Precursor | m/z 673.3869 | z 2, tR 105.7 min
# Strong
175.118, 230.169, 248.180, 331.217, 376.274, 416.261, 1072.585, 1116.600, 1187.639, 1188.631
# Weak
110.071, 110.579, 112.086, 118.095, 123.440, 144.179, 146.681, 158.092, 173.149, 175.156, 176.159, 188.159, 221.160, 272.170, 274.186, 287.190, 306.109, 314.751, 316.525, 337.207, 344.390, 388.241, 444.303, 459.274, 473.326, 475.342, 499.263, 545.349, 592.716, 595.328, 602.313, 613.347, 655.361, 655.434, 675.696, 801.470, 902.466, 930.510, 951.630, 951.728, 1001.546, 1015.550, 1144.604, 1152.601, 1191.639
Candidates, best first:
  (+229.16)-TLTQQEAAVR 0.99
PTMs: a TMT 6/10/11-plex tag on the N-terminus; Formula: C54[13C]4H101N16[15N]O19; Calculated monoisotopic mass: 1344.7564 Da; Mass error: +2.1 ppm; Bonds covered: 8 of 9; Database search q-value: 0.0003; Residues whose order the peaks leave open: none
Matched peaks: imm R-NH3 112.086 | y1-NH3 158.092 | y1 175.118 | tag ion 230.169 | y2 274.186 | b1 331.217 | y4 416.261 | b2 444.303 | b3 545.349 | b5 801.470 | y8 902.466 | b6 930.510 | b7 1001.546 | y9 1015.550 | b8 1072.585

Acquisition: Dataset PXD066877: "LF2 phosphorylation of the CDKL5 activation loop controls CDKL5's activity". Sampled organism(s): Chlamydomonas reinhardtii. Sample conditions: method: TMT 6-plex, Q Exactive Plus. Proteolysis: trypsin. Method used for fragmentation: HCD.